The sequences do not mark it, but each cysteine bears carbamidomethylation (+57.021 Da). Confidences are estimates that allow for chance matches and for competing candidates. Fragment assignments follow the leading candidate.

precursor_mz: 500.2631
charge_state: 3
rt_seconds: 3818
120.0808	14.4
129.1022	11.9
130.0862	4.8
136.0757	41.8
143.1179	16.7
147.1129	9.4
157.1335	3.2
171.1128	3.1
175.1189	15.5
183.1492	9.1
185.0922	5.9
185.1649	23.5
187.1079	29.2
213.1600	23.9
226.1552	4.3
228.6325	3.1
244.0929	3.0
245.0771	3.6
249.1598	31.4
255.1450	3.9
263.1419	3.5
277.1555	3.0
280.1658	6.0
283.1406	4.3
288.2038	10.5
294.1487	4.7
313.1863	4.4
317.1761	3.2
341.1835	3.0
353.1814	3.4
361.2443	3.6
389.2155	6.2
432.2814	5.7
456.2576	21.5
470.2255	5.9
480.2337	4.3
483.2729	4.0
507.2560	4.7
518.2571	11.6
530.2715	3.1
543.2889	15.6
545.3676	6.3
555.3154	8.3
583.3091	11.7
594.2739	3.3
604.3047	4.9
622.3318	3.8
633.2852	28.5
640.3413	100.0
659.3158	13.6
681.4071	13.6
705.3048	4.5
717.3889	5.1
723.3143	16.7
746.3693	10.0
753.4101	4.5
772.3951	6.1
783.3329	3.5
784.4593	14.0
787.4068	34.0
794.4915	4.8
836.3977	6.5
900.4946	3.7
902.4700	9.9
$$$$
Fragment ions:
ion	m/z
y1	175.1189
y3	389.2155
y4	518.2571
y5	633.2852
y6	746.3693
b2	171.1128
b7	753.4101
a2	143.1179
internal PKD	341.1835
internal PKDE	470.2255
internal PKDEI	583.3091
Peptide call: GIPKDEIIDEVDR - 99%
Modifications: none | Molecular formula: C64H107N17O24 | Monoisotopic mass: 1497.7675 Da | Precursor error: -0.0 ppm | Intensity explained: 16% | Bonds covered: 6 of 12 | Precursor neutral mass: 1497.767 Da
Another precursor seems to contribute: VLFPSPSPR/2 at m/z 500.29, with b2 213.1600, y4 456.2576, y5 543.2889, y6 640.3413, y7 787.4068, y8 900.4946

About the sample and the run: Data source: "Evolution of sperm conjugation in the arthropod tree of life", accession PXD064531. Recorded for this sample: organism: Cuerna striata; material: spermatostyles (pooled from several males); extract: SDS-PAGE gel slice, in-gel tryptic digest; fraction: gel slice 2. The digest was prepared with trypsin. Run on Orbitrap Fusion Lumos.